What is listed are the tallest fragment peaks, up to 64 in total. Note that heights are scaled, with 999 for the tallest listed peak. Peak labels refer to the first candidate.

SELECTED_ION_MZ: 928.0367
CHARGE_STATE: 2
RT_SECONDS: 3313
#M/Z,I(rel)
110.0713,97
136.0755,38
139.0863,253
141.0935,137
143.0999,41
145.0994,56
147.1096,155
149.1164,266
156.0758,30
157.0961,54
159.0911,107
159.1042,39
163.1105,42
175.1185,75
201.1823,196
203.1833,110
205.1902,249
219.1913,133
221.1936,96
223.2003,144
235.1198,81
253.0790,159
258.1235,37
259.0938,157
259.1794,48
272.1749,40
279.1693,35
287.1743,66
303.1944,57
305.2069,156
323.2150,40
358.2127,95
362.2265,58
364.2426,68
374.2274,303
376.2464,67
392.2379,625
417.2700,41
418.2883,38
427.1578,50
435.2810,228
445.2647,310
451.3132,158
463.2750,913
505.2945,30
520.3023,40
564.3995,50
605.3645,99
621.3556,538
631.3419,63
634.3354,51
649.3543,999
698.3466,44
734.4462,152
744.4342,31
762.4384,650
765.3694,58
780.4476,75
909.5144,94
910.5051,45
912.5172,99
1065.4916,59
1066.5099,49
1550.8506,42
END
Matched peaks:
- 451.3132: y1 +K(+304.21)
- 564.3995: y2 +I
- 376.2464: b1 +(+304.21)-A
- 505.2945: b2 +E
- 634.3354: b3 +E
- 765.3694: b4 +M
- 1065.4916: b6 +WN
- 159.0911: immonium W
Interpretation: (+304.21)-AEEMWNLIIK(+304.21), high, 90%
Intensity explained: 6%; Bond coverage: 7 of 9; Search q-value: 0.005; Protein: Putative troponin T, skeletal muscle isoform X3 (C7M84_015491, A0A423SQN7); Protein positions: 169-178; Observed mass: 1854.059 Da

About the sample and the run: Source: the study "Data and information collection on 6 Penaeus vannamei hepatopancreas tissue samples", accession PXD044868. Sample: Penaeus vannamei. Sample conditions: material: hepatopancreas; treatment: white spot syndrome virus infection; time: 12 h post infection. The protein sample was treated with trypsin for digestion. The instrument was Q Exactive HF.